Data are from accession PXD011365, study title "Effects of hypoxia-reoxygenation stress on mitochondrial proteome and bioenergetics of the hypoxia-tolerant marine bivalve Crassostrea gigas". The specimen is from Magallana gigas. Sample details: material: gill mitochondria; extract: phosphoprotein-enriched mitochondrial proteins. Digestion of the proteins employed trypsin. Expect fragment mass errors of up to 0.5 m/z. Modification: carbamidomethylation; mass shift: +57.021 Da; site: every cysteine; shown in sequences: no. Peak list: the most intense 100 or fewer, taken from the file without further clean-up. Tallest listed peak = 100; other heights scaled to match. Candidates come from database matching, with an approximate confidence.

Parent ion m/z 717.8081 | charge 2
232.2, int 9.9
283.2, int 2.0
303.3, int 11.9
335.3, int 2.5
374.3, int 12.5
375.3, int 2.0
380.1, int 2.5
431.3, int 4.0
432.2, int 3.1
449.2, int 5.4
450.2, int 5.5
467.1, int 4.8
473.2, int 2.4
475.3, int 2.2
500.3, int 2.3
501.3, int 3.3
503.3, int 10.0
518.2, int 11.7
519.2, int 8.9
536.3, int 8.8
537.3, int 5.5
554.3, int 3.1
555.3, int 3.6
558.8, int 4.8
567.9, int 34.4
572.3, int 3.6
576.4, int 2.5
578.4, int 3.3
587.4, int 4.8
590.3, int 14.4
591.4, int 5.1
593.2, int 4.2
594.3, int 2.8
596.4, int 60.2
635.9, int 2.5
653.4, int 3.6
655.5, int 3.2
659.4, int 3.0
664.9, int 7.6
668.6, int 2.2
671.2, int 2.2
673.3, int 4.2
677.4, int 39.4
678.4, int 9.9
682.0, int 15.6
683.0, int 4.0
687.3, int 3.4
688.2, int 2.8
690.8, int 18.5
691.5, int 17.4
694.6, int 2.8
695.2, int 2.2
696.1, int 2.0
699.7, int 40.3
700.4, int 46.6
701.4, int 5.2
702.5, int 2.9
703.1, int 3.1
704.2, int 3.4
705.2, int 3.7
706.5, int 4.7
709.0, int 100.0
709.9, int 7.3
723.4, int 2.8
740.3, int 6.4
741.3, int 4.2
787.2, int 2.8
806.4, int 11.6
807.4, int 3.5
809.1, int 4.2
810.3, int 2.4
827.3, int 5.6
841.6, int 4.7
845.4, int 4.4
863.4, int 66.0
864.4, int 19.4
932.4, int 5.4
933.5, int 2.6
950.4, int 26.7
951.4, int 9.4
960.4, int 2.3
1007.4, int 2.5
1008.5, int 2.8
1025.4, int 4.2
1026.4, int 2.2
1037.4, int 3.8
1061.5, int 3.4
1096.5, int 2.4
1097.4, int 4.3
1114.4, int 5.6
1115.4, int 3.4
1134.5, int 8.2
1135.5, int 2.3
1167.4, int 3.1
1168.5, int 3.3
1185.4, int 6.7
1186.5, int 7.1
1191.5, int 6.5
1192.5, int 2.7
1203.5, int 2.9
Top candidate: ENGPSSGESSEAAGR
How sure: very strong, 99%
Modifications: none
Monoisotopic mass: 1433.6019 Da
Mass error: -0.2 ppm
Bond coverage: 12 of 14
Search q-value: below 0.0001
Protein: Ubiquitin domain-containing protein 2 (CGI_10028885, K1RMT3)
Organism: Magallana gigas
Observed mass: 1433.602 Da
Residues whose order the peaks leave open: E1-N2, G14-R15
Assigned peaks:
m/z 232.2: y2+
m/z 303.3: y3+
m/z 374.3: y4+
m/z 503.3: y5+
m/z 590.3: y6+
m/z 677.4: y7+
m/z 806.4: y8+
m/z 863.4: y9+
m/z 950.4: y10+
m/z 1037.4: y11+
m/z 1134.5: y12+
m/z 567.9: y12++
m/z 1191.5: y13+
m/z 596.4: y13++
m/z 1061.5: b11+
m/z 1203.5: b13+
m/z 659.4: y7-H2O+
m/z 283.2: b3-H2O+
m/z 380.1: b4-H2O+
m/z 554.3: b6-H2O+
m/z 555.3: b6-NH3+
m/z 740.3: b8-H2O+
m/z 827.3: b9-H2O+
m/z 1114.4: b12-H2O+
m/z 1186.5: b13-NH3+
m/z 709.0: p-H2O++
m/z 375.3: y4+ isotope
m/z 591.4: y6+ isotope
m/z 678.4: y7+ isotope
m/z 807.4: y8+ isotope
m/z 864.4: y9+ isotope
m/z 951.4: y10+ isotope
m/z 1135.5: y12+ isotope
m/z 1192.5: y13+ isotope